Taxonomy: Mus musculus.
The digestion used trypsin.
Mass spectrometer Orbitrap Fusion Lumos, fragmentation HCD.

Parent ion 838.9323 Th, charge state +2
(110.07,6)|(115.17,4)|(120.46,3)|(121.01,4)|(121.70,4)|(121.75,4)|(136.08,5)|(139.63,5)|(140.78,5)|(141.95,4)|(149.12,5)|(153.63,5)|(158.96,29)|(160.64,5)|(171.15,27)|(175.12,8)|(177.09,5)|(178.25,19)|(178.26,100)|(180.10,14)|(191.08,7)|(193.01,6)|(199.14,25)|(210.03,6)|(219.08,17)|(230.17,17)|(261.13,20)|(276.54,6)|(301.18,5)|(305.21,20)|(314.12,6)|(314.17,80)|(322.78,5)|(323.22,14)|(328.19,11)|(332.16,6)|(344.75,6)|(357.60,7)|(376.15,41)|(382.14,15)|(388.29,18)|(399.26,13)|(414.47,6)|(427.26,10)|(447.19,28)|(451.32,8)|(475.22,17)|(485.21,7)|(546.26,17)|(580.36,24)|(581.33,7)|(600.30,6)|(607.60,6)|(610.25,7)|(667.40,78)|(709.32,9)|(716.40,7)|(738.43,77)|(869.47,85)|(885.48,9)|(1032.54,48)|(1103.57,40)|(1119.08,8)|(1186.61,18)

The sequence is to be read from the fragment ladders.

The precursor ion at m/z 838.9323 carries charge 2+, so its neutral mass is 1675.850 Da.

The y series is read from the C-terminus and starts from water plus a proton (19.018):
y2 580.36: +561.34 = a gap that may be E + K(+304.21) (this step gives no order)
y3 667.40: +87.04 = S
y4 738.43: +71.03 = A
y5 869.47: +131.04 = M
y6 1032.54: +163.07 = Y
y7 1103.57: +71.03 = A
End of the y ladder to MH+: 573.29 = residues not identified by this step

Start at 1.007 (a proton) and follow the b series from the N-terminus:
b2 199.14: +198.13 = possibly V + V
b3 314.17: +115.03 = D
b4 427.26: +113.09 = L/I

Joining the ladders at b 427.26 and y 1103.57: 147.03 = M(+15.99)

These steps get as far as <198.13>DLM[Oxidation]AYMAS<561.34>, leaving the gaps open. Each L may be isoleucine.

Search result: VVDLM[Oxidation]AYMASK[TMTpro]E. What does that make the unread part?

198.13: VV, 198.137 by calculation
561.34: K[TMTpro]E, 561.345 by calculation
Peptide mass: 1675.849 Da (calculated).

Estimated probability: 0.99
Ions assigned: 136.08 is imm. Y, 171.15 is a2, 191.08 is internal M[Oxidation]A-CO, 199.14 is b2, 219.08 is internal M[Oxidation]A, 261.13 is internal LM[Oxidation], 305.21 is tag ion, 314.17 is b3, 328.19 is internal VDL, 332.16 is internal LM[Oxidation]A, 376.15 is internal DLM[Oxidation], 382.14 is internal M[Oxidation]AY, 399.26 is a4, 427.26 is b4, 447.19 is internal DLM[Oxidation]A, 475.22 is internal VDLM[Oxidation], 580.36 is y2, 581.33 is b6-CH4SO, 667.40 is y3, 738.43 is y4, 869.47 is y5, 1032.54 is y6, 1103.57 is y7, 1186.61 is y8-CH4SO